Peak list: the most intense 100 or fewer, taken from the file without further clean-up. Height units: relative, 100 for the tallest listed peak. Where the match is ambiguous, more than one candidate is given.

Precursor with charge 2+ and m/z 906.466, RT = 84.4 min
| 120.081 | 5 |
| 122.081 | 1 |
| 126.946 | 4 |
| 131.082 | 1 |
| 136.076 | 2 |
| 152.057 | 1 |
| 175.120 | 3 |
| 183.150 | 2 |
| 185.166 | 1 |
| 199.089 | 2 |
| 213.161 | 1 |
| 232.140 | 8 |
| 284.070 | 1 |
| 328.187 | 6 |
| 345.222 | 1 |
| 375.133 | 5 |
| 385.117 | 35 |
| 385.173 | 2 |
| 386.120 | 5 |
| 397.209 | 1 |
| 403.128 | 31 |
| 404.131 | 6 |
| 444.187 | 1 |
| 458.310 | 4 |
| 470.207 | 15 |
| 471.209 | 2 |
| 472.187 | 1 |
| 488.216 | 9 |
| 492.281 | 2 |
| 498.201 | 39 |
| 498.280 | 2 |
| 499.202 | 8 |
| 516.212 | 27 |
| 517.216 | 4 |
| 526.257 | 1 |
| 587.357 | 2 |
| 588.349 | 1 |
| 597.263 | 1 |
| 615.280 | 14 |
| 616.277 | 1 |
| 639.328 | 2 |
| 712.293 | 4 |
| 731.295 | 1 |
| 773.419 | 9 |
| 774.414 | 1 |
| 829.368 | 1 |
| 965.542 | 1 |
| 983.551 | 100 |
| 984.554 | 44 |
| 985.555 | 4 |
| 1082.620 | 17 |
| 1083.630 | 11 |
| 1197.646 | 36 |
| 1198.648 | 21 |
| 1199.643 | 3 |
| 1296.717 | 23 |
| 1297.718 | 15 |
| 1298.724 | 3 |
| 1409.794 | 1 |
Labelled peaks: 175.120 [y1]; 185.166 [int. IV-CO]; 213.161 [int. IV]; 232.140 [y2]; 284.070 [b3-H2O]; 328.187 [int. IVD]; 345.222 [y3]; 375.133 [a4]; 385.117 [b4-H2O]; 386.120 [b4-H2O+i]; 397.209 [int. PIGE]; 403.128 [b4]; 404.131 [b4+i]; 458.310 [y4]; 488.216 [a5]; 492.281 [y9(2+)]; 498.201 [b5-H2O]; 499.202 [b5-H2O+i]; 516.212 [b5]; 517.216 [b5+i]; 587.357 [y5]; 597.263 [b6-H2O]; 615.280 [b6]; 712.293 [b7-H2O]; 773.419 [y7]; 829.368 [b8]; 965.542 [y9-H2O]; 983.551 [y9]; 984.554 [y9+i]; 985.555 [y9+2i]; 1082.620 [y10]; 1083.630 [y10+i]; 1197.646 [y11]; 1198.648 [y11+i]; 1199.643 [y11+2i]; 1296.717 [y12]; 1297.718 [y12+i]; 1298.724 [y12+2i]; 1409.794 [y13]
Match: C[+39.9949]TGTIVDVPIGEELLGR
ID confidence: 0.70
Neutral mass: 1810.917 Da

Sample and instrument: The digestion used trypsin. Fragmentation was carried out by HCD.